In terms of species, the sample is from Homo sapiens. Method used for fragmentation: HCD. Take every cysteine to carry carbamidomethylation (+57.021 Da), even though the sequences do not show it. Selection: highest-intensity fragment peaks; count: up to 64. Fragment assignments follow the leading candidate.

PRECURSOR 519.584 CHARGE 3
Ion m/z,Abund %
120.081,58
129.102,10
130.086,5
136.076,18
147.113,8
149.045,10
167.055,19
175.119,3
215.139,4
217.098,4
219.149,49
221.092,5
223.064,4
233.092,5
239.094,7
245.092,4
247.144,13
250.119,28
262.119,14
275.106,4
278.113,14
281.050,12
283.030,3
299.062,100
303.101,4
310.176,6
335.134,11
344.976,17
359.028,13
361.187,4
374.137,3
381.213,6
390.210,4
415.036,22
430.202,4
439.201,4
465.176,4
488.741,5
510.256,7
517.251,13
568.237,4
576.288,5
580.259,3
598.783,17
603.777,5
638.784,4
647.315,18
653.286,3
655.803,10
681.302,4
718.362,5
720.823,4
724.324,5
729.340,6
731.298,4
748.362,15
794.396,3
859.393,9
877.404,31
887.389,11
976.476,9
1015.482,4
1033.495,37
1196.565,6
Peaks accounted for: imm(F) = 120.08; y1-H2O+ = 129.10; y1-NH3+ = 130.09; imm(Y) = 136.08; y1+ = 147.11; a2+ = 219.15; internal YG = 221.09; b2+ = 247.14; internal NY-CO = 250.12; internal FN = 262.12; internal NY = 278.11; y2+ = 310.18; internal NYG = 335.13; b3+ = 361.19; y3+ = 381.21; y7-H2O++ = 430.20; y7++ = 439.20; y8++ = 488.74; y4+ = 510.26; y9++ = 517.25; b10-NH3++ = 580.26; y10++ = 598.78; y5+ = 647.32; y11++ = 655.80; y12-NH3++ = 720.82; y12++ = 729.34; y6+ = 748.36; y7-H2O+ = 859.39; y7+ = 877.40; y8+ = 976.48; y9-H2O+ = 1015.48; y9+ = 1033.50; y10+ = 1196.57
Proposed sequence: VFNYGVETHEAYK
Probability correct: 99%
Molecular formula: C72H101N17O22
Calculated monoisotopic mass: 1555.7307 Da
Explained intensity: 60%
Neutral mass: 1555.730 Da